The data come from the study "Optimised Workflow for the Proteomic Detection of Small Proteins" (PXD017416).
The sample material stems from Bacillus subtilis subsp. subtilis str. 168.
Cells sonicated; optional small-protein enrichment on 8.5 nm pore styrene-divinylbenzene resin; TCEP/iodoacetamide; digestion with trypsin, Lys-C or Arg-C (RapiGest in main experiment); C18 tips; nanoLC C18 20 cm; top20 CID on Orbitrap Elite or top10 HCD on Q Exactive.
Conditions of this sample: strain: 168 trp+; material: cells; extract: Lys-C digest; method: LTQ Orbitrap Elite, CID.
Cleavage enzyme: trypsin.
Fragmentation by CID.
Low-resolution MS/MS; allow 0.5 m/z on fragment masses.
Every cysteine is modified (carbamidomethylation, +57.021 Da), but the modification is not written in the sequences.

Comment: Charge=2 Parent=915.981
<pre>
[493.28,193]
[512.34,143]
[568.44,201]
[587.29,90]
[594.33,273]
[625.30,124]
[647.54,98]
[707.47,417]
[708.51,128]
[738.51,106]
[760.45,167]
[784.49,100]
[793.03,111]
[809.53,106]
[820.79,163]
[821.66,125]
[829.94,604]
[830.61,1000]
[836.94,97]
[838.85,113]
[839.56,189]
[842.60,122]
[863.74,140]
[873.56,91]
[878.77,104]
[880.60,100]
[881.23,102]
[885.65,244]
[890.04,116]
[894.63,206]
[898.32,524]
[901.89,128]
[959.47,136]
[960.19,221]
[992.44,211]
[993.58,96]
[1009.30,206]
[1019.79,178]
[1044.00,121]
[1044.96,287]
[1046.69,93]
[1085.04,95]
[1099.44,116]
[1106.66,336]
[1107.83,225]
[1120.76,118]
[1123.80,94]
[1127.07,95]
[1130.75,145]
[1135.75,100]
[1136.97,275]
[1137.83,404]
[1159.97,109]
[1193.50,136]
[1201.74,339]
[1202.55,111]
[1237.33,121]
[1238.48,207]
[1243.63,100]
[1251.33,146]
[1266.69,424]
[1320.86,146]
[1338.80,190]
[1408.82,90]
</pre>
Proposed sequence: (carb)-EPEIIDVATLLTSMGAK 90%
Mods: carbamylation on the N-terminus
Calculated mass: 1829.9445 Da
Bonds covered: 7 of 16
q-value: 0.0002
Protein: UDP-N-acetylglucosamine 1-carboxyvinyltransferase 2 (murAB, P19670)
Order not shown by the fragments: P2-I4, D6-V7, A8-L10, S13-K17
Annotation:
<pre>
[493.28,193] = y5
[512.34,143] = b4
[568.44,201] = unknown
[587.29,90] = unknown
[594.33,273] = y6
[625.30,124] = b5
[647.54,98] = unknown
[707.47,417] = y7
[708.51,128] = y7 iso1
[738.51,106] = unknown
[760.45,167] = unknown
[784.49,100] = unknown
[793.03,111] = unknown
[809.53,106] = unknown
[820.79,163] = unknown
[821.66,125] = unknown
[829.94,604] = y16^2
[830.61,1000] = unknown
[836.94,97] = unknown
[838.85,113] = unknown
[839.56,189] = b7
[842.60,122] = unknown
[863.74,140] = unknown
[873.56,91] = unknown
[878.77,104] = unknown
[880.60,100] = unknown
[881.23,102] = unknown
[885.65,244] = unknown
[890.04,116] = unknown
[894.63,206] = unknown
[898.32,524] = unknown
[901.89,128] = unknown
[959.47,136] = unknown
[960.19,221] = unknown
[992.44,211] = unknown
[993.58,96] = unknown
[1009.30,206] = unknown
[1019.79,178] = unknown
[1044.00,121] = unknown
[1044.96,287] = unknown
[1046.69,93] = unknown
[1085.04,95] = unknown
[1099.44,116] = unknown
[1106.66,336] = b10-H2O
[1107.83,225] = b10-H2O iso1
[1120.76,118] = unknown
[1123.80,94] = unknown
[1127.07,95] = unknown
[1130.75,145] = unknown
[1135.75,100] = unknown
[1136.97,275] = unknown
[1137.83,404] = unknown
[1159.97,109] = unknown
[1193.50,136] = unknown
[1201.74,339] = unknown
[1202.55,111] = unknown
[1237.33,121] = unknown
[1238.48,207] = unknown
[1243.63,100] = unknown
[1251.33,146] = unknown
[1266.69,424] = unknown
[1320.86,146] = b12-H2O
[1338.80,190] = b12
[1408.82,90] = unknown
</pre>